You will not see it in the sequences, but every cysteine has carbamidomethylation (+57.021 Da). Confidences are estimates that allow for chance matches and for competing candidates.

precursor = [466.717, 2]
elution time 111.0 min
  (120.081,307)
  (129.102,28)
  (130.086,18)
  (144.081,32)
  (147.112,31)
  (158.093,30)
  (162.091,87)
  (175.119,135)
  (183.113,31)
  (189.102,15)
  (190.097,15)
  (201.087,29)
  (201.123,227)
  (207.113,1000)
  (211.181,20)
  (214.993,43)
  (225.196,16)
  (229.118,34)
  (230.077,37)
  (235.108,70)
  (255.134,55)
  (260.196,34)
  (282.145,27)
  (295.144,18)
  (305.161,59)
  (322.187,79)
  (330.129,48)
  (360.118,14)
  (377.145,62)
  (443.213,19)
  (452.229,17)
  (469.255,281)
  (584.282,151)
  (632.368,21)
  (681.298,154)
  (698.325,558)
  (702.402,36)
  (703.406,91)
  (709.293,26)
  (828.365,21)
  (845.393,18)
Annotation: 120.081 is immonium F; 158.093 is y1-17; 175.119 is y1; 207.113 is a2; 230.077 is int ND; 235.108 is b2; 295.144 is int FF; 305.161 is y2-17; 322.187 is y2; 377.145 is int FND; 452.229 is y3-17; 469.255 is y3; 584.282 is y4; 681.298 is y5-17; 698.325 is y5; 828.365 is y6-17; 845.393 is y6
Matches: {"SFNDFFR": "99%"}
Modifications: none
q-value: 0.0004
Order not shown by the fragments: none

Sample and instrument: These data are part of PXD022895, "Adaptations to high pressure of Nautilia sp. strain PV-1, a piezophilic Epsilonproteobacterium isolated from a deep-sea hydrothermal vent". organism=Nautilia sp. PV-1. Sample conditions: strain: PV-1; material: cells; genome: NZ_CP026530. The digesting enzyme was trypsin. Acquisition instrument: Q Exactive HF.